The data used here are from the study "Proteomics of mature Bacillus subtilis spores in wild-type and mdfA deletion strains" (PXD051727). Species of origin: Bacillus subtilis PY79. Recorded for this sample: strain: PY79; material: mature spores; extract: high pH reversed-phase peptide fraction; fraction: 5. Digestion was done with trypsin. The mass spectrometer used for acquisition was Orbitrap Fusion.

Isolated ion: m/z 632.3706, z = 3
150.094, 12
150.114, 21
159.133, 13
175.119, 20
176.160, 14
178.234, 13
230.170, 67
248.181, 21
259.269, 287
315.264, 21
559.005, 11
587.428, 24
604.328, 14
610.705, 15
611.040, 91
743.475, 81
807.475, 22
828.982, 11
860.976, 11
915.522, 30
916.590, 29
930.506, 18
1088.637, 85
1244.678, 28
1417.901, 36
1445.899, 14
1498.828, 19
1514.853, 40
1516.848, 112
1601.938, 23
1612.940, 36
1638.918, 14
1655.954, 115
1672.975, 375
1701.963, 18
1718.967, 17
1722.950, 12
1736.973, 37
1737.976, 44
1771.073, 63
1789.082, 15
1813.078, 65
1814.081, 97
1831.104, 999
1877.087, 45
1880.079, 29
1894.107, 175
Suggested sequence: (tmt)-K(tmt)ISEGDK(tmt)M(ox)AGR (confidence 90%)
Formula: C72[13C]12H146N19[15N]3O24S
Monoisotopic mass: 1894.0915 Da
Cleavages seen: 5 of 10
From protein: DNA-directed RNA polymerase subunit beta (rpoB, P37870)
Location: 918-928
Protein's organism: Bacillus subtilis
Neutral mass: 1894.090 Da
Residues the ladder does not order: I2-E4, G5-D6, M8-G10
Fragment assignments:
150.094, 12 "?"
150.114, 21 "?"
159.133, 13 "?"
175.119, 20 "y1"
176.160, 14 "?"
178.234, 13 "?"
230.170, 67 "intact tag"
248.181, 21 "?"
259.269, 287 "?"
315.264, 21 "?"
559.005, 11 "?"
587.428, 24 "b1"
604.328, 14 "?"
610.705, 15 "?"
611.040, 91 "precursor-CH4SO+++"
743.475, 81 "y5-CH4SO"
807.475, 22 "y5"
828.982, 11 "?"
860.976, 11 "?"
915.522, 30 "y7-CH4SO"
916.590, 29 "b4"
930.506, 18 "?"
1088.637, 85 "b6"
1244.678, 28 "y10-CH4SO"
1417.901, 36 "a7"
1445.899, 14 "b7"
1498.828, 19 "?"
1514.853, 40 "?"
1516.848, 112 "?"
1601.938, 23 "?"
1612.940, 36 "?"
1638.918, 14 "?"
1655.954, 115 "?"
1672.975, 375 "?"
1701.963, 18 "?"
1718.967, 17 "?"
1722.950, 12 "?"
1736.973, 37 "?"
1737.976, 44 "?"
1771.073, 63 "?"
1789.082, 15 "?"
1813.078, 65 "?"
1814.081, 97 "?"
1831.104, 999 "?"
1877.087, 45 "?"
1880.079, 29 "?"
1894.107, 175 "?"